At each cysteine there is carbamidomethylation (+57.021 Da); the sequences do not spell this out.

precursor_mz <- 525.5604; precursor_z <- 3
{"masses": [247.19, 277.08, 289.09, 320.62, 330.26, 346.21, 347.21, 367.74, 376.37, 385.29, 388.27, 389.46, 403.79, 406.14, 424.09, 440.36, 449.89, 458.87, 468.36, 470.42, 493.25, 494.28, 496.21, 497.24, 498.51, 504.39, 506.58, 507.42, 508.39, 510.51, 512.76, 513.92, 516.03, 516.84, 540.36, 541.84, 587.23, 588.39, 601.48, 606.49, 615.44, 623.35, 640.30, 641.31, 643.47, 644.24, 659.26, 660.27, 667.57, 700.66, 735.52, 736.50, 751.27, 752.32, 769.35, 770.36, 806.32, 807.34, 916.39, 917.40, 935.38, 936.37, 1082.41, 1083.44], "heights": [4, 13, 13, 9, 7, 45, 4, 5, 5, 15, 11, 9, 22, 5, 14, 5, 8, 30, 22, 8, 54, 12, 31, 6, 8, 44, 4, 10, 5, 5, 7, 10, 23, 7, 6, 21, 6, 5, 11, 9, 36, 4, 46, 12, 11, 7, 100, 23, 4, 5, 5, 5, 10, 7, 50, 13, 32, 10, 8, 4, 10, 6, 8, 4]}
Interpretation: HETQYFEM[Oxidation]FGNR [99%]
Mods: oxidation on M8 | Formula: C69H95N19O22S | Bond coverage: 7 of 11
Peak annotations: 247.19 [y4^2]; 289.09 [y2]; 320.62 [y5^2]; 330.26 [b5^2]; 346.21 [y3]; 385.29 [y6^2]; 403.79 [b6^2]; 458.87 [y7^2]; 468.36 [b7^2]; 493.25 [y4]; 494.28 [y4+i]; 496.21 [b4]; 497.24 [b4+i]; 540.36 [y8^2]; 541.84 [b8^2]; 606.49 [b9-H2O^2]; 615.44 [b9^2]; 623.35 [y5-NH3]; 640.30 [y5]; 659.26 [b5]; 660.27 [b5+i]; 751.27 [y6-H2O]; 769.35 [y6]; 770.36 [y6+i]; 806.32 [b6]; 807.34 [b6+i]; 916.39 [y7]; 935.38 [b7]; 936.37 [b7+i]; 1082.41 [b8]; 1083.44 [b8+i]

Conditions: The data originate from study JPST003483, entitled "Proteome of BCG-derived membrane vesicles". The specimen is from Mycobacterium tuberculosis variant bovis BCG. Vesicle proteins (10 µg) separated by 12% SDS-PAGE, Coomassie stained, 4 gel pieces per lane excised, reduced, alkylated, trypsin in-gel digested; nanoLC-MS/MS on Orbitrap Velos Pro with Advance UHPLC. Conditions of this sample: strain: BCG; material: membrane vesicles; extract: SDS-PAGE in-gel tryptic digest. Proteins were subjected to digestion with trypsin. What were the spectra measured on? LTQ Orbitrap Velos Pro. Fragment masses are of low resolution, good to about 0.5 m/z.